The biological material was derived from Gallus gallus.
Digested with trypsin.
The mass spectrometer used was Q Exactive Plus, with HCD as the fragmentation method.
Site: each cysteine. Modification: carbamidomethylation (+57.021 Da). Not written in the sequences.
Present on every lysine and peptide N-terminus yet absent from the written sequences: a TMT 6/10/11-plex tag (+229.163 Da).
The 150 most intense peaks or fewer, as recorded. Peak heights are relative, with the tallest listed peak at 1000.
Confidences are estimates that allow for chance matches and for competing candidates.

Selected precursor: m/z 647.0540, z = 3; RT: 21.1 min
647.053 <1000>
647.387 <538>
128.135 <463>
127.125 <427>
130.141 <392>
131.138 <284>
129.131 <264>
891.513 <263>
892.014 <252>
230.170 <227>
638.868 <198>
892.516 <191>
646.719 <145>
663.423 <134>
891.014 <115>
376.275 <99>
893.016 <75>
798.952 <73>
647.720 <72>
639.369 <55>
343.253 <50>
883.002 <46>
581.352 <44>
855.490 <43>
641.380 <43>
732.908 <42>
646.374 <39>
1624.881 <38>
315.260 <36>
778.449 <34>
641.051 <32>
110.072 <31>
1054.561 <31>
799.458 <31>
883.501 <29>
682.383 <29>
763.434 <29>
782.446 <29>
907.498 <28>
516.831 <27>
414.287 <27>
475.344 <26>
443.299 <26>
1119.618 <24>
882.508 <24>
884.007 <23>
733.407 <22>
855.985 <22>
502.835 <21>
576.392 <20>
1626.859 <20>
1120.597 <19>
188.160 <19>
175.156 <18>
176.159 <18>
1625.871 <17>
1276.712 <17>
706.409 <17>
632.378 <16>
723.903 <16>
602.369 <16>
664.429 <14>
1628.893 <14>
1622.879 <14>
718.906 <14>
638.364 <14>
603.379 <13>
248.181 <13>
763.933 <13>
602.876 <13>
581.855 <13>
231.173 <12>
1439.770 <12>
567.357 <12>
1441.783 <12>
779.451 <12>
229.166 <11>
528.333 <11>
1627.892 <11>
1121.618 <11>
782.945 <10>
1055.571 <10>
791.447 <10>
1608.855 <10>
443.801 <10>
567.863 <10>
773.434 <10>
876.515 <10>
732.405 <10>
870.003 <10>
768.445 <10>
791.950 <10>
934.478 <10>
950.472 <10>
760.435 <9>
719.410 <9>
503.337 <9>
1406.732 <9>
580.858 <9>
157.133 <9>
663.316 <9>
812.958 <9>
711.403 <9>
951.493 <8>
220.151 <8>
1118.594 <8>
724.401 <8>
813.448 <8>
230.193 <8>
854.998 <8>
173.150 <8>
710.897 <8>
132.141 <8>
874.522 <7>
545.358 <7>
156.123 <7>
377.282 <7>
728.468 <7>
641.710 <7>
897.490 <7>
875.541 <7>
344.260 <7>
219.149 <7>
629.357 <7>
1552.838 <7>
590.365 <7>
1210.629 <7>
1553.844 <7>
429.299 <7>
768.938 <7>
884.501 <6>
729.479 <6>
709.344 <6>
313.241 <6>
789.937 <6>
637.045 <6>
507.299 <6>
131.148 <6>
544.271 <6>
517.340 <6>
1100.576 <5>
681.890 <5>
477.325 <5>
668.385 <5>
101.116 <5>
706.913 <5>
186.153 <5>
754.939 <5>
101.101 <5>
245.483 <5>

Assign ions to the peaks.
376.275 y1, 475.344 y2, 576.392 y3, 663.423 y4, 778.449 y5, 907.498 y6, 1054.561 y7, 706.409 y8++, 763.434 y9++, 798.952 y10++, 343.253 b1, 414.287 b2, 528.333 b3, 443.299 b4++, 516.831 b5++, 581.352 b6++, 638.868 b7++, 682.383 b8++, 732.908 b9++, 782.446 b10++, 760.435 y5-H2O, 723.903 b9-H2O++, 773.434 b10-H2O++, 315.260 a1, 641.051 precursor-H2O+++, 641.380 precursor-NH3+++, 647.053 precursor+++, 230.170 cleaved tag, 127.125 reporter ion, 128.135 reporter ion, 129.131 reporter ion, 130.141 reporter ion, 131.138 reporter ion, 131.148 reporter ion, 132.141 reporter ion iso1, 231.173 cleaved tag iso1, 344.260 b1 iso1, 377.282 y1 iso1, 443.801 b4++ iso1, 581.855 b6++ iso1, 639.369 b7++ iso1, 641.710 precursor-NH3+++ iso1, 647.387 precursor+++ iso1, 647.720 precursor+++ iso2, 664.429 y4 iso1, 706.913 y8++ iso1, 724.401 b9-H2O++ iso1, 733.407 b9++ iso1, 763.933 y9++ iso1, 779.451 y5 iso1, 782.945 b10++ iso1, 799.458 y10++ iso1, 1055.571 y7 iso1

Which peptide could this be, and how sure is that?
- LANKFEDSTVK	0.99

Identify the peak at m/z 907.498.
m/z 907.498 represents y6, namely the last 6 residues (EDSTVK), charge 1+.

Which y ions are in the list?
y1, y2, y3, y4, y5, y6, y7, y8, y9 and y10.

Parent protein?
Protein disulfide-isomerase A3 (PDIA3, Q8JG64), residues 209 to 219.